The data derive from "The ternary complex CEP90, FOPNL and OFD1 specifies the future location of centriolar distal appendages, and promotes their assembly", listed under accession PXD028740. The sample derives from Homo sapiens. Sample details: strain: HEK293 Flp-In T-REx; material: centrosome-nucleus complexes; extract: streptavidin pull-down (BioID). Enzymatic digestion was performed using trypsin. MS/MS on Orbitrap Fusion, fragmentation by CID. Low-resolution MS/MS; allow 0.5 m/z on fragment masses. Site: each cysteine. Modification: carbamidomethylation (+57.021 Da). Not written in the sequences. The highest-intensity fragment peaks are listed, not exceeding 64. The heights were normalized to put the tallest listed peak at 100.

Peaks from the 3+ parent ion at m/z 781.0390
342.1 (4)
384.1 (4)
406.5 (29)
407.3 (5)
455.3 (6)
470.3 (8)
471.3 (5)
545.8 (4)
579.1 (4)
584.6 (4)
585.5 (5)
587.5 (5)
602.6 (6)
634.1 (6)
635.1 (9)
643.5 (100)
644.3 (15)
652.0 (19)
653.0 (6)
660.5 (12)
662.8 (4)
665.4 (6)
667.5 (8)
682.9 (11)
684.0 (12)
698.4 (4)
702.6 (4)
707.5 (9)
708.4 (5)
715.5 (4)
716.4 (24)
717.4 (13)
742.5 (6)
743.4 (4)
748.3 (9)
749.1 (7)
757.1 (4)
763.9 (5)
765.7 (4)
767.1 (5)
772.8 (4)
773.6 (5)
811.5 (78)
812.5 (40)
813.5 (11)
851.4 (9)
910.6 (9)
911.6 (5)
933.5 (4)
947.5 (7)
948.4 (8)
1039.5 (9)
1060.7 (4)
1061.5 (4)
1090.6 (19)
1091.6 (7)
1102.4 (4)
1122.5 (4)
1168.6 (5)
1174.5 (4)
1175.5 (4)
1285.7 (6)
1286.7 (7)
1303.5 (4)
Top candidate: VSGDSSHTETTAEEVPEDPLLK
Confidence in the match: fairly high
Molecular formula: C98H157N25O41; Calculated mass: 2340.0969 Da; Precursor mass error: -0.7 ppm; Cleavages seen: 9 of 21; Source protein: BCL-6 corepressor (BCOR, Q6W2J9); Protein's organism: Homo sapiens; Neutral mass: 2340.095 Da; Residues whose order the peaks leave open: S2-S5, S6-T11, P16-E17, P19-K22
Annotated peaks:
342.1 (4) "none"
384.1 (4) "none"
406.5 (29) "y7(2+)"
407.3 (5) "none"
455.3 (6) "none"
470.3 (8) "y4"
471.3 (5) "none"
545.8 (4) "none"
579.1 (4) "none"
584.6 (4) "none"
585.5 (5) "y5"
587.5 (5) "b12(2+)"
602.6 (6) "none"
634.1 (6) "none"
635.1 (9) "none"
643.5 (100) "none"
644.3 (15) "none"
652.0 (19) "b13(2+)"
653.0 (6) "none"
660.5 (12) "none"
662.8 (4) "none"
665.4 (6) "none"
667.5 (8) "none"
682.9 (11) "none"
684.0 (12) "none"
698.4 (4) "none"
702.6 (4) "none"
707.5 (9) "b14-18(2+)"
708.4 (5) "none"
715.5 (4) "none"
716.4 (24) "b14(2+)"
717.4 (13) "none"
742.5 (6) "none"
743.4 (4) "none"
748.3 (9) "y21(3+)"
749.1 (7) "none"
757.1 (4) "none"
763.9 (5) "none"
765.7 (4) "none"
767.1 (5) "none"
772.8 (4) "none"
773.6 (5) "none"
811.5 (78) "y7"
812.5 (40) "y7 M+1"
813.5 (11) "none"
851.4 (9) "none"
910.6 (9) "y8"
911.6 (5) "y8 M+1"
933.5 (4) "none"
947.5 (7) "none"
948.4 (8) "y17(2+)"
1039.5 (9) "y9"
1060.7 (4) "none"
1061.5 (4) "none"
1090.6 (19) "none"
1091.6 (7) "none"
1102.4 (4) "b11"
1122.5 (4) "none"
1168.6 (5) "y10"
1174.5 (4) "none"
1175.5 (4) "none"
1285.7 (6) "none"
1286.7 (7) "none"
1303.5 (4) "none"